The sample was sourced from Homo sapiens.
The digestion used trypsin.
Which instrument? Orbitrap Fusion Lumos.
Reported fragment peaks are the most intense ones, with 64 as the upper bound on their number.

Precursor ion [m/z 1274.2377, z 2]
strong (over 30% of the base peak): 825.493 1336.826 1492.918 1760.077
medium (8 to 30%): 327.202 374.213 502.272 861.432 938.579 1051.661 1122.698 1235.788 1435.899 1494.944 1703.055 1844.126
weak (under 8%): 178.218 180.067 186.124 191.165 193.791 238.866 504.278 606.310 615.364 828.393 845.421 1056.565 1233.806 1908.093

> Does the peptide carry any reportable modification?
Yes, specifically oxidation on M7.

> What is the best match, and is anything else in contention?
VLNVNTM[Oxidation]GPIGVTLALLPLLQQAR (99%)

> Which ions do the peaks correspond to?
327.20	b3
374.21	y3
502.27	y4
825.49	y7
828.39	b8-NH3
845.42	b8
938.58	y8
1051.66	y9
1122.70	y10
1235.79	y11
1336.83	y12
1435.90	y13
1492.92	y14
1703.06	y16
1760.08	y17

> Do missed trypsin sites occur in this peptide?
Zero.

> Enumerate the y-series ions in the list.
y3, y4, y7, y8, y9, y10, y11, y12, y13, y14, y16 and y17.

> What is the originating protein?
Retinol dehydrogenase 5 (RDH5, Q92781), residues 132 to 155.

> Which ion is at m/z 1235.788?
The peak at m/z 1235.788 is assigned to y11, which represents the last 11 residues (LALLPLLQQAR), charge 1+.